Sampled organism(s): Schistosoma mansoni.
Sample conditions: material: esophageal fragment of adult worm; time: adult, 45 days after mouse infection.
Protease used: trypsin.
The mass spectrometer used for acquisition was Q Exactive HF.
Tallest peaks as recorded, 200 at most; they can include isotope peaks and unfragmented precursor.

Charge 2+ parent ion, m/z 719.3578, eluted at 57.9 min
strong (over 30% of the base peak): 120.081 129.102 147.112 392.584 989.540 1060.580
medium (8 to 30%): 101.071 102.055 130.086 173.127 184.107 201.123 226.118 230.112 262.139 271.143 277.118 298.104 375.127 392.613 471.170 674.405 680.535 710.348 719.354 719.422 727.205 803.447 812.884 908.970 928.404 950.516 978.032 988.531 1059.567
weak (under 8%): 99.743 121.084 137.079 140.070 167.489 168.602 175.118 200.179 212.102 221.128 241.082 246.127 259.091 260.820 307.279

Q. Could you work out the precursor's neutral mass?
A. 1436.701 Da. Working: subtract the proton mass 1.00728 from the m/z, then multiply by 2.

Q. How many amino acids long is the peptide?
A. A total of 12 residues.

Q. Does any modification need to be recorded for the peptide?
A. No, nothing to report.

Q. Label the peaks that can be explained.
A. 147.112 y1, 262.139 y2, 674.405 y6, 803.447 y7, 950.516 y8, 230.112 b2, 129.102 y1-H2O, 130.086 y1-NH3, 212.102 b2-H2O, 471.170 b4-NH3, 101.071 a1, 710.348 precursor-H2O++, 719.354 precursor++, 102.055 imm(E), 120.081 imm(F), 121.084 imm(F) isotope

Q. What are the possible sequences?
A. QTEEFELSVLDK
Posterior probability: 0.99